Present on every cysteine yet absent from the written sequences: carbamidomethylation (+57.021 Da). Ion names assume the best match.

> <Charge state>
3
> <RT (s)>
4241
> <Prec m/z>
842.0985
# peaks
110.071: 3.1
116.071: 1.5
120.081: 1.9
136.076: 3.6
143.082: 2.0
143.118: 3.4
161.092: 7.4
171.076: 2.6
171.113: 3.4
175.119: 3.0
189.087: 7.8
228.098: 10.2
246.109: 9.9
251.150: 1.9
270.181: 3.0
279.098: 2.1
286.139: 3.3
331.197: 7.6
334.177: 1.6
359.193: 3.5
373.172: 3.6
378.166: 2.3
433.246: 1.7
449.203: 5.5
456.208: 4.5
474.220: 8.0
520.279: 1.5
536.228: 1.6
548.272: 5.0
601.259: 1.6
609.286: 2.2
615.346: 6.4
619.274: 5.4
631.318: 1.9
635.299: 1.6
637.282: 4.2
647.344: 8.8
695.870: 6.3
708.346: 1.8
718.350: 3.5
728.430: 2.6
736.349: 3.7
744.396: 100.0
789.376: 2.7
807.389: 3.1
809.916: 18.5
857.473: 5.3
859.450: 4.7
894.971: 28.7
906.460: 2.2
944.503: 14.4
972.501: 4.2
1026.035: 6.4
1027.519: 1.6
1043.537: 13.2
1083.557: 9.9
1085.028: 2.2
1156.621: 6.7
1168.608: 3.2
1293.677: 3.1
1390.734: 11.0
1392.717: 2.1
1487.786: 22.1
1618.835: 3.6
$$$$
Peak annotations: imm H at 110.071, imm Y at 136.076, internal GL-CO at 143.118, a2+ at 161.092, b2-H2O+ at 171.076, internal GL at 171.113, y1+ at 175.119, b2+ at 189.087, b3-H2O+ at 228.098, b3+ at 246.109, internal HI at 251.150, internal VAV at 270.181, internal DY at 279.098, internal GLD at 286.139, a4+ at 331.197, internal YVA at 334.177, b4+ at 359.193, internal SGLD at 373.172, internal DYV at 378.166, internal YVAV at 433.246, internal GLDY at 449.203, b5-H2O+ at 456.208, b5+ at 474.220, a6+ at 609.286, y5+ at 615.346, b6-H2O+ at 619.274, internal PPHIAD at 631.318, b6+ at 637.282, y11++ at 647.344, y12++ at 695.870, y6+ at 728.430, b7+ at 736.349, y13++ at 744.396, b8-H2O+ at 789.376, b8+ at 807.389, y14++ at 809.916, y7+ at 857.473, y15++ at 859.450, y16++ at 894.971, b9+ at 906.460, y17++ at 944.503, y8+ at 972.501, y18++ at 1026.035, y9+ at 1043.537, y19++ at 1083.557, y10+ at 1156.621, y21++ at 1168.608, y11+ at 1293.677, y12+ at 1390.734, y13+ at 1487.786, y14+ at 1618.835
Top candidate: TSGLDYVAVMPPHIADELPLTER - 0.99
Modifications: none
Calculated monoisotopic mass: 2523.2679 Da
Mass error: +2.3 ppm
Explained intensity: 94%
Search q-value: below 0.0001
Stretches of unproven order: T1-S2, P19-E22

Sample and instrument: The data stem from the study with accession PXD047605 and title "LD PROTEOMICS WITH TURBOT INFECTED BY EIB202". The origin of the sample is Scophthalmus maximus. Conditions of this sample: material: liver lipid droplets; time: 48 hours post-injection; treatment: PBS injection (control). Proteolysis was carried out with trypsin. Which instrument and fragmentation? Q Exactive HF and HCD.